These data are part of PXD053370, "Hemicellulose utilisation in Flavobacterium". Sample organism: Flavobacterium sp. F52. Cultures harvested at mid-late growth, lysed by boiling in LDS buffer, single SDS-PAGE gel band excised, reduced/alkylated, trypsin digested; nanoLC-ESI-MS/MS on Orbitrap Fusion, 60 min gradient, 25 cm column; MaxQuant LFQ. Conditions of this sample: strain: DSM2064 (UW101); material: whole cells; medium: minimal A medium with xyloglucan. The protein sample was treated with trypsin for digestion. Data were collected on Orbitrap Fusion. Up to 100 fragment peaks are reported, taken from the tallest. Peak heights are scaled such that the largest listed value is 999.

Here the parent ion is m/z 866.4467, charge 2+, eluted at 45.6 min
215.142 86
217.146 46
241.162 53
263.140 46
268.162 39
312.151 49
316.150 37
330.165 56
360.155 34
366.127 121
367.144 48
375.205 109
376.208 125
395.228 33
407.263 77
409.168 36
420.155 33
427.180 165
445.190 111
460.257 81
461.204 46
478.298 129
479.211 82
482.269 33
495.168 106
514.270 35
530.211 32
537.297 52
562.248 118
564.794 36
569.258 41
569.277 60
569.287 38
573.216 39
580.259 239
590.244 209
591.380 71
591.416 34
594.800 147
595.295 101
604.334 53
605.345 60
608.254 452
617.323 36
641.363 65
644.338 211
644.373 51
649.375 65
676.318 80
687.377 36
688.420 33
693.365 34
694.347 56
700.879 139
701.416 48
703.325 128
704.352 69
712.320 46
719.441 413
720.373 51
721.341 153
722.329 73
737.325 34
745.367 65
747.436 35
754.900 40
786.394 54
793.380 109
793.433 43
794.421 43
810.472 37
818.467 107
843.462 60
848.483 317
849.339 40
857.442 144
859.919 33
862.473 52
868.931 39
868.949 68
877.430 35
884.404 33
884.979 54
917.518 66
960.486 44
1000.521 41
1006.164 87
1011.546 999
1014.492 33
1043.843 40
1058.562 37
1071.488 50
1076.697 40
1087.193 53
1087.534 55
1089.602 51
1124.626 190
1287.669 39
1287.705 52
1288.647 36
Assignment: EISDYIYEGALAFLK
Posterior probability: 99%
Formula: C82H122N16O25 | Theoretical neutral mass: 1730.8767 Da | Error: +1.2 ppm | Explained intensity: 48% | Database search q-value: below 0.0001 | Protein match: Putative K(+)-stimulated pyrophosphate-energized sodium pump (hppA, A0ABY0L6L5) | Neutral mass: 1730.879 Da
Explained peaks:
m/z 312.151: b3-H2O
m/z 316.150: internal ISD
m/z 330.165: b3
m/z 366.127: internal SDY
m/z 407.263: y3
m/z 427.180: b4-H2O
m/z 445.190: b4
m/z 478.298: y4
m/z 479.211: internal ISDY
m/z 569.258: internal YIYE
m/z 580.259: a5
m/z 590.244: b5-H2O
m/z 591.380: y5
m/z 608.254: b5
m/z 703.325: b6-H2O
m/z 719.441: y7
m/z 721.341: b6
m/z 848.483: y8
m/z 857.442: prec-H2O++
m/z 884.404: b7
m/z 1011.546: y9
m/z 1124.626: y10